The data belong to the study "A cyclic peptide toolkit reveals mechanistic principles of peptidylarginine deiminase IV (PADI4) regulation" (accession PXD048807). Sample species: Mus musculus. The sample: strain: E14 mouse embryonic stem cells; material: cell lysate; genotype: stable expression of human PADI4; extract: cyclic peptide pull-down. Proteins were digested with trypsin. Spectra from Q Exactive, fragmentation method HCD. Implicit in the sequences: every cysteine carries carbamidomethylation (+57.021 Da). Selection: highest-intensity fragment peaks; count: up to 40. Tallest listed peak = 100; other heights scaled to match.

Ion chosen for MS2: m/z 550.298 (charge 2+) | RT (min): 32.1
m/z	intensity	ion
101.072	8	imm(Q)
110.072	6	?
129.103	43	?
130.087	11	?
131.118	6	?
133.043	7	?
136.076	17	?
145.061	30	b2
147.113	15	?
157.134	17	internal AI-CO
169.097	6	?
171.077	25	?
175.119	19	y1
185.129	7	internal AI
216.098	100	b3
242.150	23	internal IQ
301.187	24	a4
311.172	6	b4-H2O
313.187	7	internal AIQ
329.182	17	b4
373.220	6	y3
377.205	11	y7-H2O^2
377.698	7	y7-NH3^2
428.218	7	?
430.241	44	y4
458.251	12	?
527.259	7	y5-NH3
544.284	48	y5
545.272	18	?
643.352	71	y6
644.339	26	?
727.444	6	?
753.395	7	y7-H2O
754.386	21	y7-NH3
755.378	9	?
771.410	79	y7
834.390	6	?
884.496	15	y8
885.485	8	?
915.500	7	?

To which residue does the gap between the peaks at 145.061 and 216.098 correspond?
Delta = 71.037; match: alanine (A) (residue mass 71.037).

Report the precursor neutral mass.
It comes to 1098.581 Da, via (m/z − 1.00728) × 2.

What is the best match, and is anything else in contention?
{"SGAIQVNGPTR": "confident, 99%"}